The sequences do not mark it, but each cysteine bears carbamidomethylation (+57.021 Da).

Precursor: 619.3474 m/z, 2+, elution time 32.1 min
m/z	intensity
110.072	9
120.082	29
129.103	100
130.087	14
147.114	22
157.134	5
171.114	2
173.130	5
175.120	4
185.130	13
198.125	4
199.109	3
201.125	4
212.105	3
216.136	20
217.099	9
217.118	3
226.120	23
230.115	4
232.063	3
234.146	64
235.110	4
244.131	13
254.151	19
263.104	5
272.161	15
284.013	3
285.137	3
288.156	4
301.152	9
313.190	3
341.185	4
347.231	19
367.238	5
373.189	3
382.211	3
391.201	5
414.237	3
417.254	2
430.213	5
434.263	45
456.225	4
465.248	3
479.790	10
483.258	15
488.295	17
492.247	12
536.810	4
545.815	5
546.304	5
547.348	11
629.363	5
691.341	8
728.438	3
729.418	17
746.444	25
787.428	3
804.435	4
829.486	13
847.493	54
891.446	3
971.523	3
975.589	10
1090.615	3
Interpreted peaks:
129.103	y(1)-H2O
234.146	y(2)
847.493	y(8)
434.263	y(4)
120.082	immonium F
746.444	y(7)
147.114	y(1)
216.136	y(2)-H2O
347.231	y(3)
254.151	internal AIS-H2O
488.295	y(9)++
729.418	y(7)-NH3
272.161	internal AIS
130.087	y(1)-NH3
185.130	internal AI
829.486	y(8)-H2O
244.131	internal DK
492.247	b(4)
547.348	y(5)
975.589	y(9)
479.790	y(9)-NH3++
301.152	internal TQA
691.341	b(6)
157.134	internal AI-CO
173.130	internal IS-CO
391.201	b(3)
263.104	b(2)
545.815	y(10)++
235.110	a(2)
536.810	y(10)-H2O++
230.115	internal TQ
804.435	b(7)
288.156	internal SIS
201.125	internal IS
728.438	y(7)-H2O
217.118	y(2)-NH3
1090.615	y(10)
313.190	internal QAI
373.189	b(3)-H2O
414.237	internal TQAI
212.105	internal TQ-H2O
Putative IDs:
- FDKTQAISISK, probability 99%
Mods: none
Calculated mass: 1236.6714 Da
Error: +7.1 ppm
Bond coverage: 9 of 10
Organism: Homo sapiens
Observed mass: 1236.680 Da
Order not fixed by the main ion series: Q5-A6

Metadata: Source species: Homo sapiens. Fragmentation method: HCD.